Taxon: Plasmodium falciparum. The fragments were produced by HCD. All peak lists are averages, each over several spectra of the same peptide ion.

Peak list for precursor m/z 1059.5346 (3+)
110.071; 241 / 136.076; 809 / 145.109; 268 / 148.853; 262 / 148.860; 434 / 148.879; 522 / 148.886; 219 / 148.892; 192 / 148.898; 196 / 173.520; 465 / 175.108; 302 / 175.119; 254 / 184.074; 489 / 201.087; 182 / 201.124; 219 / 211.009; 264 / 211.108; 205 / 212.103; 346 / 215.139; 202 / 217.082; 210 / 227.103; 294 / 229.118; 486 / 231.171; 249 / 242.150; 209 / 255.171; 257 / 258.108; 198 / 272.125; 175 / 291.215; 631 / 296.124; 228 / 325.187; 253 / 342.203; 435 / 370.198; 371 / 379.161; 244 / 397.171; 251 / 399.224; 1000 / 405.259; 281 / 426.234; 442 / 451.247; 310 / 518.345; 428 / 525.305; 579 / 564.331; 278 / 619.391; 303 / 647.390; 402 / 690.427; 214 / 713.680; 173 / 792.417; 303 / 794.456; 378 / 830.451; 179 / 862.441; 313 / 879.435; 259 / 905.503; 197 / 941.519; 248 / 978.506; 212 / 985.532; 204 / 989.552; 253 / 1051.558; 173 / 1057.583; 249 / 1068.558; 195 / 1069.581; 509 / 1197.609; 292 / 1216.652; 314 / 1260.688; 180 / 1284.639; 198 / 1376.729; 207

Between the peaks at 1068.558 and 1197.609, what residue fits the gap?
A residue mass of 129.043, that of glutamate (E), matches the observed gap of 129.051.

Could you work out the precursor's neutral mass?
3175.582 Da, i.e. (m/z − 1.00728) × 3.

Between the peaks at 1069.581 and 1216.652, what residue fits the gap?
The step is 147.071; phenylalanine (F) has residue mass 147.068 and matches it.

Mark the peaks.
136.076 [immonium Y], 145.109 [intact tag], 291.215 [y1], 451.247 [y2], 518.345 [b3], 564.331 [y3], 619.391 [a4], 647.390 [b4], 792.417 [y5], 794.456 [b5], 905.503 [y6], 941.519 [b6], 1068.558 [y7], 1069.581 [b7], 1197.609 [y8], 1216.652 [b8], 1284.639 [y9]

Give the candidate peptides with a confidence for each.
1. (+144.10)-ILFEFFQFPESTYVSEYINNLC(+57.02)K(+144.10): secure, 99%

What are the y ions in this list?
y1, y2, y3, y5, y6, y7, y8 and y9.

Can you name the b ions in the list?
b3, b4, b5, b6, b7 and b8.

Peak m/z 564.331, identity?
The peak at m/z 564.331 is y3: the last 3 residues (LCK), charge 1+.